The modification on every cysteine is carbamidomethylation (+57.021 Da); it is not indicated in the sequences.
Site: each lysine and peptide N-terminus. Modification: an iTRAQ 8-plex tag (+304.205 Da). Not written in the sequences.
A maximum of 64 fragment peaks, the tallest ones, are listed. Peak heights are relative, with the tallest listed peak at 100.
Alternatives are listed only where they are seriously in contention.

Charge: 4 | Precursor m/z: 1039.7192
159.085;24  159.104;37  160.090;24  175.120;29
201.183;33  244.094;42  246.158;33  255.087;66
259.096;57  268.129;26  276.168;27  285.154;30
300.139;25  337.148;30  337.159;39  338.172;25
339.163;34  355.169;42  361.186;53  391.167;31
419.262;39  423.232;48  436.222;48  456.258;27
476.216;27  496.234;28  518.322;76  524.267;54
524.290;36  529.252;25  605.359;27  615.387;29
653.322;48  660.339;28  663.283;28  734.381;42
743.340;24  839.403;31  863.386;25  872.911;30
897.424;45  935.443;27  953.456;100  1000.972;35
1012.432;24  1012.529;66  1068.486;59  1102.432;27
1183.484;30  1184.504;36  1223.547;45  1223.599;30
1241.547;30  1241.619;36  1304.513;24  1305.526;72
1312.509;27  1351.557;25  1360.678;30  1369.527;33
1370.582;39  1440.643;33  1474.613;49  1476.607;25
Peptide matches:
* NVSEYDQTFDQLAQGVADTTLDAGEDDGGWETFTR (0.99)
Modified residues: only the fixed ones; Formula: C171[13C]7H263N46[15N]O68; Monoisotopic mass: 4154.8772 Da; Share of listed intensity explained: 43%; Protein match: XS domain-containing protein (Ahy_A02g009291, A0A445EGM7); Protein positions: 31-65; Species: Arachis hypogaea; Order not shown by the fragments: Y5-D6, Q7-T8, F9-D22
Identified fragments: y1+ = 175.120, internal DAG = 244.094, y2+ = 276.168, internal QGV = 285.154, internal FDQ = 391.167, b1+ = 419.262, y3+ = 423.232, b2+ = 518.322, y4+ = 524.290, b3+ = 605.359, y5+ = 653.322, b4+ = 734.381, y6+ = 839.403, y8-H2O+ = 935.443, y8+ = 953.456, b6+ = 1012.529, y9+ = 1068.486, y10+ = 1183.484, y10+ isotope = 1184.504, b8-H2O+ = 1223.599, b8+ = 1241.619, y11+ = 1312.509, y12-H2O+ = 1351.557, y12+ = 1369.527, y13+ = 1440.643

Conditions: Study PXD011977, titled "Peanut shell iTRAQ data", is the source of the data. Organism(s): Arachis hypogaea. Sample conditions: run type: fraction series; material: shell; extract: high-pH reversed-phase peptide fraction; itraq channels: mixed treatment conditions. Proteins were digested with trypsin. Instrument of acquisition: TripleTOF 5600.